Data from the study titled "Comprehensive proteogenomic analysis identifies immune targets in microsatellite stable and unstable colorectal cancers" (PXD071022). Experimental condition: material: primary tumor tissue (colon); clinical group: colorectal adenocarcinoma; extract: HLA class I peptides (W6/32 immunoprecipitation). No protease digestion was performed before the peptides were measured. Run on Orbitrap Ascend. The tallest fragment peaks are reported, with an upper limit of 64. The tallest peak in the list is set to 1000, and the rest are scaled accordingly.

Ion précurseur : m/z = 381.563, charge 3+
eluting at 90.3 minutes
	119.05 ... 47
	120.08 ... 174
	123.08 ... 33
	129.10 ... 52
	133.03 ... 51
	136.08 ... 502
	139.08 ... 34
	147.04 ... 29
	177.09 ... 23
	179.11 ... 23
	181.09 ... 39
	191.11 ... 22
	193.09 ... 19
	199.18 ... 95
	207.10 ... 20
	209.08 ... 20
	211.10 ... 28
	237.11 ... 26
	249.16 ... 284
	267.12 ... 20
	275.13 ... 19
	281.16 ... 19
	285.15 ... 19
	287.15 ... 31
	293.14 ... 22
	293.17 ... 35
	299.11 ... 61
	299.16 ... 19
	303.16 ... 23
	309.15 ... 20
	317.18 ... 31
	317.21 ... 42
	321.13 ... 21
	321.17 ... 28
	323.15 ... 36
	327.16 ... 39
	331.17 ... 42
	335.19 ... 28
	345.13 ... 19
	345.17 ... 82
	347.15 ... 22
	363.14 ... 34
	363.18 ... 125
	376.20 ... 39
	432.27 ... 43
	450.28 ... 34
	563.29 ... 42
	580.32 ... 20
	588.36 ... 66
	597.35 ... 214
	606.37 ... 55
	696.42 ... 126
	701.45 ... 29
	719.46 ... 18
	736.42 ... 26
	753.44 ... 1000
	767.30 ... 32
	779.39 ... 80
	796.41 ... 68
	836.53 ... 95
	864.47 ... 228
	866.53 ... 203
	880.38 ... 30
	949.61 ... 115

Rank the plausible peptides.
YIIGVFRKF
Confidence: 99%

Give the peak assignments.
* 120.08 = immonium F
* 136.08 = immonium Y
* 249.16 = a(2)
* 432.27 = y(3)-H2O
* 450.28 = y(3)
* 580.32 = y(4)-NH3
* 597.35 = y(4)
* 696.42 = y(5)
* 736.42 = y(6)-NH3
* 753.44 = y(6)
* 866.53 = y(7)

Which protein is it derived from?
Twinkle mtDNA helicase (TWNK, Q96RR1), residues 537 to 545.

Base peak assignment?
Peak m/z 753.44 -> y(6): the last 6 residues (GVFRKF), charge 1+.

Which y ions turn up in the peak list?
y3, y4, y5, y6 and y7.

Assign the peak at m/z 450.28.
The peak at m/z 450.28 is y(3): the last 3 residues (RKF), charge 1+.